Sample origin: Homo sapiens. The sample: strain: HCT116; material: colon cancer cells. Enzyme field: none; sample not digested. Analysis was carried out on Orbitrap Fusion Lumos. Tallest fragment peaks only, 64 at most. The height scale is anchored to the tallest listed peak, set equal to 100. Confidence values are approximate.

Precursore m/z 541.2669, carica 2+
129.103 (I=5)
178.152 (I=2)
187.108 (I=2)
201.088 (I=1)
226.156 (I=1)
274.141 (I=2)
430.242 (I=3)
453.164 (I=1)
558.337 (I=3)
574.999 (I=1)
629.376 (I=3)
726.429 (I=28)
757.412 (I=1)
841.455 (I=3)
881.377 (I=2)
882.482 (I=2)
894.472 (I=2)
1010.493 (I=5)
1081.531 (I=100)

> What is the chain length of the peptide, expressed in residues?
The peptide has 10 residues.

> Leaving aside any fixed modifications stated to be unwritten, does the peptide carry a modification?
Yes, the peptide is modified: cyclisation to pyroglutamate on the N-terminus.

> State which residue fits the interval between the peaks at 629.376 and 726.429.
The interval measures 97.053 and matches proline (P), residue mass 97.053.

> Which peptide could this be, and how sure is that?
(pyro)-QEDPAKRPSA, probability 99%

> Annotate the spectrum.
274.141	y3
430.242	y4
453.164	b4
558.337	y5
629.376	y6
726.429	y7
841.455	y8
1081.531	prec

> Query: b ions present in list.
b4.

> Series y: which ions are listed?
y3, y4, y5, y6, y7 and y8.

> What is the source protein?
Triple functional domain protein (TRIO, O75962), residues 3032 to 3041.